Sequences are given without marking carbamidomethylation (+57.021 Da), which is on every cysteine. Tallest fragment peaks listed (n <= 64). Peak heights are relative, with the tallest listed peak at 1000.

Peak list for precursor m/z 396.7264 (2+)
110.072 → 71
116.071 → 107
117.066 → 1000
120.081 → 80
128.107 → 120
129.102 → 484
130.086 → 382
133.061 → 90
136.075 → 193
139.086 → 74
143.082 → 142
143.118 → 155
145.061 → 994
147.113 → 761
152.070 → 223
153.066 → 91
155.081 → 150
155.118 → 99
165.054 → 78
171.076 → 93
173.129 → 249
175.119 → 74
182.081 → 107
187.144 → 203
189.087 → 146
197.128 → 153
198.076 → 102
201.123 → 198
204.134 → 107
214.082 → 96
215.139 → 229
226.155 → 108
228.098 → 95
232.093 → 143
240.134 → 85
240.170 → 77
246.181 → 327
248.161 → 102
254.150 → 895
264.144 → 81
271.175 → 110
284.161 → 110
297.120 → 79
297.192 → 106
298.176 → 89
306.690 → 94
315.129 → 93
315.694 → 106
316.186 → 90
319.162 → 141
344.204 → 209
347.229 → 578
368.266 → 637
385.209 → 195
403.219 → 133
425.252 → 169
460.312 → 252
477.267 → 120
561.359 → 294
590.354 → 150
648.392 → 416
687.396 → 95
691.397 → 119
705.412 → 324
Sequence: SGSTITVK
How sure: 99%
Other contenders: none found
Chemical formula: C33H61N9O13; Precursor mass error: -0.8 ppm; Matched intensity: 59%; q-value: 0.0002; Measured neutral mass: 791.438 Da
Peak assignments: a2 at 117.066; b2 at 145.061; y1 at 147.113; y3 at 347.229; y1-H2O at 129.102; y6 at 648.392; y1-NH3 at 130.086; y2 at 246.181; y7 at 705.412; y5 at 561.359; y4 at 460.312; int(TV-CO) at 173.129; int(TI) at 215.139; y7-H2O²⁺ at 344.204; int(TI-CO) at 187.144; int(TV) at 201.123; int(TI-H2O) at 197.128; int(ST) at 189.087; b3 at 232.093; int(STIT) at 403.219; y6-H2O²⁺ at 315.694; b3-H2O at 214.082; y7-H2O at 687.396; int(ST-H2O) at 171.076; b4-H2O at 315.129; y6-NH3²⁺ at 316.186

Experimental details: The digest was prepared with trypsin. Measured on Q Exactive HF (HCD).